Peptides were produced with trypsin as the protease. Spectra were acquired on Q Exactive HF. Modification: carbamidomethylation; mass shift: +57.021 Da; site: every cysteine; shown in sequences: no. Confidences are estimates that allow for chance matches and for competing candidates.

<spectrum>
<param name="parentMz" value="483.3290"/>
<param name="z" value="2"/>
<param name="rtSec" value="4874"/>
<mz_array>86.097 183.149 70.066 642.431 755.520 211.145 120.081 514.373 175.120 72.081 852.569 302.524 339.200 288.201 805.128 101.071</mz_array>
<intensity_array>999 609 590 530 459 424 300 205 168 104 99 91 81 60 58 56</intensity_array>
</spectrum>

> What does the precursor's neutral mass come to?
964.643 Da, found by subtracting 1.00728 from the m/z and multiplying the difference by 2.

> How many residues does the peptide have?
The peptide is 8 residues long.

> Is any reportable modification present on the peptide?
No.

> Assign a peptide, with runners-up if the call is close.
LPLQILLR - confident

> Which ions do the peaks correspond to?
| m/z | ion |
|---|---|
| 70.066 | Imm-P |
| 86.097 | Imm-L/I |
| 101.071 | Imm-Q |
| 175.120 | y(1) |
| 183.149 | a(2) |
| 211.145 | b(2) |
| 288.201 | y(2) |
| 514.373 | y(4) |
| 642.431 | y(5) |
| 755.520 | y(6) |
| 852.569 | y(7) |